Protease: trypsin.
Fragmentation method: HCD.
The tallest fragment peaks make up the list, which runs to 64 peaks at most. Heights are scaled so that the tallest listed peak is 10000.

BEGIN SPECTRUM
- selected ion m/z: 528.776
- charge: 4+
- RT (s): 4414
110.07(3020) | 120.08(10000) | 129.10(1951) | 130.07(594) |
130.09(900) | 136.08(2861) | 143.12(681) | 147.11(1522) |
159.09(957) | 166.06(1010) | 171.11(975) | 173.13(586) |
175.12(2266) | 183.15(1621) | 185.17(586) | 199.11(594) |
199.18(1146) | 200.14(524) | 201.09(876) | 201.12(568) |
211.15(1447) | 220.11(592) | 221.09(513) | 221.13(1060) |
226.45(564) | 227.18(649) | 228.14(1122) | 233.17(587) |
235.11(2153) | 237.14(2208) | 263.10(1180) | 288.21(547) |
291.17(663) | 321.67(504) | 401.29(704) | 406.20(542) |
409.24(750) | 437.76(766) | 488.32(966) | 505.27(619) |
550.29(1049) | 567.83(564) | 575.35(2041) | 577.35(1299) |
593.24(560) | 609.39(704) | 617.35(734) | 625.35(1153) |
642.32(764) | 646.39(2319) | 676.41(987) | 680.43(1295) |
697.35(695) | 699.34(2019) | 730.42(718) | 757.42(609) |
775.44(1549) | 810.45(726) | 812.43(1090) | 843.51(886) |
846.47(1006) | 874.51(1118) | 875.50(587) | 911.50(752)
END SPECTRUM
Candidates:
* YGLVDDTVDFIGHALALHR, probability 90%
Modified residues: none
Share of listed intensity explained: 33%
Cleavages seen: 8 of 18
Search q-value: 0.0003
Order not fixed by the main ion series: Y1-G2, L3-V8, F10-I11, L15-H18
Peak labels: 175.12 y1, 609.39 y5, 680.43 y6, 409.24 y7++, 874.51 y8, 437.76 y8++, 567.83 y10++, 625.35 y11++, 221.09 b2, 110.07 H immonium, 120.08 F immonium, 136.08 Y immonium